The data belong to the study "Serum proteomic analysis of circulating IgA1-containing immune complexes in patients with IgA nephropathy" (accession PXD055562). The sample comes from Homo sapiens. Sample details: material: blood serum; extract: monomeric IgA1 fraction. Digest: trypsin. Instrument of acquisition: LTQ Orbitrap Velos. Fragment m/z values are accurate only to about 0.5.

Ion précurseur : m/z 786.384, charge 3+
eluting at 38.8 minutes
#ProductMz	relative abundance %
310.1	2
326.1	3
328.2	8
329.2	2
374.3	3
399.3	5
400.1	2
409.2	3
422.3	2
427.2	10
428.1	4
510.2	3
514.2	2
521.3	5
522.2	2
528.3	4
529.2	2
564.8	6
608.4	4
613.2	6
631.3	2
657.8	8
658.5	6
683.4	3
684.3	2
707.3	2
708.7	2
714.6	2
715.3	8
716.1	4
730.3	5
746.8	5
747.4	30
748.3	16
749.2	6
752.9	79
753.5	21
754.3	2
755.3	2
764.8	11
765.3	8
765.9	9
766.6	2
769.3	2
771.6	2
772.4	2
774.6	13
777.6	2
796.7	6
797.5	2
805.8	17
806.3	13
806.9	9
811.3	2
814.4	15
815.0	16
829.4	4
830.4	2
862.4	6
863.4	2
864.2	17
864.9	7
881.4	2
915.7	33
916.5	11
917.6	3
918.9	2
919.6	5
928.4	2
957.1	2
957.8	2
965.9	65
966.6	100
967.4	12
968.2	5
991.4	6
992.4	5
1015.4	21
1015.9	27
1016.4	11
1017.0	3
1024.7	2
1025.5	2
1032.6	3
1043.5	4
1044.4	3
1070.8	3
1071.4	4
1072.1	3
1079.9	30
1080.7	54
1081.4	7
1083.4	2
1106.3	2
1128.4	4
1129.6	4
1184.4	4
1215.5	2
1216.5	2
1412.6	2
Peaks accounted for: 328.2 = b3; 409.2 = b4-H2O; 427.2 = b4; 428.1 = b4 iso1; 521.3 = y4; 522.2 = y4 iso1; 528.3 = b5; 608.4 = y10 2+; 613.2 = b6-H2O; 631.3 = b6; 657.8 = y11 2+; 715.3 = y12 2+; 730.3 = b7; 747.4 = y6; 752.9 = y20 3+; 764.8 = y13 2+; 805.8 = b15 2+ or y14-H2O 2+; 814.4 = y14 2+; 829.4 = b8; 830.4 = b8 iso1; 862.4 = y7; 863.4 = y7 iso1; 864.2 = y15 2+; 915.7 = y16 2+; 965.9 = y17 2+; 991.4 = y8; 992.4 = y8 iso1; 1015.9 = y18 2+; 1032.6 = b19 2+; 1043.5 = b10; 1079.9 = y19 2+; 1215.5 = y10; 1216.5 = y10 iso1
Best match: TPEVTCVVVDVSHEDPEVQFK 0.99
Mods: none
Formula: C103H161N25O36S
Theoretical neutral mass: 2356.1257 Da
Source protein: Immunoglobulin heavy constant gamma 3 (IGHG3, P01860)
Location: 186-206
Protein's organism: Homo sapiens